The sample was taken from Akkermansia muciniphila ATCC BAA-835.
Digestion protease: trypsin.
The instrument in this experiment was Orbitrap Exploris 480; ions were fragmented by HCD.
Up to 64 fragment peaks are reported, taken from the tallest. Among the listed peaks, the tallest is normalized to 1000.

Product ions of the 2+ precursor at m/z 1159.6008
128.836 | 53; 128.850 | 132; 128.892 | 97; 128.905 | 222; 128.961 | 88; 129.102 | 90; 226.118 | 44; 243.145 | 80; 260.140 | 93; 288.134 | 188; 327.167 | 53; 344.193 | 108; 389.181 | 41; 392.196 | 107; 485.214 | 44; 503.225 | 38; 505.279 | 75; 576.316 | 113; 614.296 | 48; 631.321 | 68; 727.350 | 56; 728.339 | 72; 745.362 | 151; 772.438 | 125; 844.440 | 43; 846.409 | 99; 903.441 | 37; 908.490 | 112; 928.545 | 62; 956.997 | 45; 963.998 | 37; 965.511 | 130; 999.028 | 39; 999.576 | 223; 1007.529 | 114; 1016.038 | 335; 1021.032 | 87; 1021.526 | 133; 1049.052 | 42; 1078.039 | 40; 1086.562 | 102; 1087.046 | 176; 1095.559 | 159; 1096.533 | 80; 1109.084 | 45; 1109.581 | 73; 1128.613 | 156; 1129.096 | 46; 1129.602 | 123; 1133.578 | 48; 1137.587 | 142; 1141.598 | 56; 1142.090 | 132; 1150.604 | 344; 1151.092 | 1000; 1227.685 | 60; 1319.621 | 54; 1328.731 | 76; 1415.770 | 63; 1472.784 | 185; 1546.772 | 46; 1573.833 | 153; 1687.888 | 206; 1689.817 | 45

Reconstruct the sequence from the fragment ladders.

The uncharged mass of the precursor at m/z 1159.6008 (2+) is 2317.187 Da.

y-ion ladder, read starting at the C-terminus, from H2O plus a proton (19.018):
y(n) 392.196: +373.178 = an open gap
y(n) 505.279: +113.083 = L/I
y(n) 576.316: +71.037 = A
y(n) 772.438: +196.122 = possibly P + V (order not shown)
y(n) 928.545: +156.107 = R
y(n) 999.576: +71.031 = A
y(n) 1128.613: +129.037 = E
y(n) 1227.685: +99.072 = V
y(n) 1328.731: +101.046 = T
y(n) 1415.770: +87.039 = S
y(n) 1472.784: +57.014 = G
y(n) 1573.833: +101.049 = T
y(n) 1687.888: +114.055 = N
Going from the last y ion to the whole peptide (MH+): 630.31 = an open gap

From a start of one proton (1.007), the b ions read from the N-terminal end:
b2 288.134: +287.127 = possibly M + R, or T + W (order not shown)
b3 389.181: +101.047 = T
b4 503.225: +114.044 = N
b5 631.321: +128.096 = K
b6 745.362: +114.041 = N
b7 846.409: +101.047 = T
b8 903.441: +57.032 = G
b(n) 1319.621: +416.180 = an open gap
b(n) 1546.772: +227.151 = possibly A + R, or K + V (order not shown)

What the steps support is (287.127 Da)TNKNTGSTVEAR(196.122 Da)AL(373.178 Da); they leave the rest open. L is written for L/I.

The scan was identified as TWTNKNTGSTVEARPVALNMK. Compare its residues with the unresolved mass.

Gap 287.127 -> TW (287.127)
Gap 196.122 -> PV (196.121)
Gap 373.178 -> NMK (373.178)
Peptide mass: 2317.185 Da (calculated).

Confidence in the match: 99%
Assignments: y3 +NMK at 392.20; y4 +L at 505.28; y5 +A at 576.32; y7 +PV at 772.44; y8 +R at 928.55; y9 +A at 999.58; y10 +E at 1128.61; y11 +V at 1227.69; y12 +T at 1328.73; y13 +S at 1415.77; y14 +G at 1472.78; y15 +T at 1573.83; y16 +N at 1687.89; y16^2 at 844.44; y17^2 +K at 908.49; y18^2 +N at 965.51; y19^2 +T at 1016.04; y20^2 +W at 1109.08; b2 +TW at 288.13; b3 +T at 389.18; b4 +N at 503.23; b5 +K at 631.32; b6 +N at 745.36; b7 +T at 846.41; b8 +G at 903.44; b12 at 1319.62; b14 +AR at 1546.77; b18^2 at 964.00; b19^2 +N at 1021.03; y1-18 at 129.10; y18-17^2 at 957.00; y19-17^2 at 1007.53; b4-18 at 485.21; b5-17 at 614.30; b6-18 at 727.35; b6-17 at 728.34; b20-17^2 at 1078.04; a2 at 260.14; precursor-18^2 at 1150.60; precursor-17^2 at 1151.09; int(NK) at 243.15; int(TNK) at 344.19; b19^2 iso1 at 1021.53; y20^2 iso1 at 1109.58